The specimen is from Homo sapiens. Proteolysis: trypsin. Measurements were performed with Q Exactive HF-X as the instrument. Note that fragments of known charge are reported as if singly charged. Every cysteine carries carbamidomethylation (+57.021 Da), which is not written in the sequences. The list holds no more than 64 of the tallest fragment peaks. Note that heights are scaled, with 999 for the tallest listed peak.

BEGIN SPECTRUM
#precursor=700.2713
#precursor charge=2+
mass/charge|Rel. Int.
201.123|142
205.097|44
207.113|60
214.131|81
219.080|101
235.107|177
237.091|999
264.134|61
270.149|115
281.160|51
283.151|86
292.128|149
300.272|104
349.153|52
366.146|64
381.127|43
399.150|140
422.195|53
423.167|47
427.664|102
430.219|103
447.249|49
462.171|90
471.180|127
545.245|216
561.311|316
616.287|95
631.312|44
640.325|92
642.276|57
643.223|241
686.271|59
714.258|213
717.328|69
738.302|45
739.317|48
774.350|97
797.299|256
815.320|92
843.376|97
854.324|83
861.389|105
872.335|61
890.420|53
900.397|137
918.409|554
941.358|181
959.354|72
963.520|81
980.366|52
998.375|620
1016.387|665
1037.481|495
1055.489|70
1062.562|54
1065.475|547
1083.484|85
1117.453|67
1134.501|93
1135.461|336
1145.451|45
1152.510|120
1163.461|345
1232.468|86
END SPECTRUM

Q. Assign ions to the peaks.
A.
| m/z | ion |
|---|---|
| 237.091 | y2 +SM |
| 686.271 | y7 |
| 214.131 | b2 +RG |
| 381.127 | b3 +S[Phospho] |
| 643.223 | b5 +FD |
| 714.258 | b6 +A |
| 815.320 | b7 +T |
| 872.335 | b8 +G |
| 959.354 | b9 +S |
| 1016.387 | b10 +G |
| 1163.461 | b11 +F |
| 219.080 | y2-H2O |
| 366.146 | y3-H2O |
| 423.167 | y4-H2O |
| 739.317 | y8-H2O |
| 283.151 | b3-H3PO4 |
| 430.219 | b4-H3PO4 |
| 545.245 | b5-H3PO4 |
| 616.287 | b6-H3PO4 |
| 717.328 | b7-H3PO4 |
| 797.299 | b7-H2O |
| 399.150 | b7-H2O++ |
| 774.350 | b8-H3PO4 |
| 854.324 | b8-H2O |
| 427.664 | b8-H2O++ |
| 861.389 | b9-H3PO4 |
| 941.358 | b9-H2O |
| 471.180 | b9-H2O++ |
| 918.409 | b10-H3PO4 |
| 998.375 | b10-H2O |
| 1065.475 | b11-H3PO4 |
| 1145.451 | b11-H2O |
| 1152.510 | b12-H3PO4 |
| 1232.468 | b12-H2O |
| 1135.461 | a11 |
| 205.097 | internal GF |
| 207.113 | internal FS-CO |
| 235.107 | internal FS |
| 292.128 | internal SGF |
| 349.153 | internal GSGF |

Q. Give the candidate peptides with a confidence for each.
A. RGS[Phospho]FDATGSGFSM [0.99]

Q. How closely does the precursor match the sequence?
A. Expected m/z 700.2710; deviation +0.4 ppm.

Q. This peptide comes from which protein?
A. Plectin (PLEC, Q15149), residues 4640 to 4652.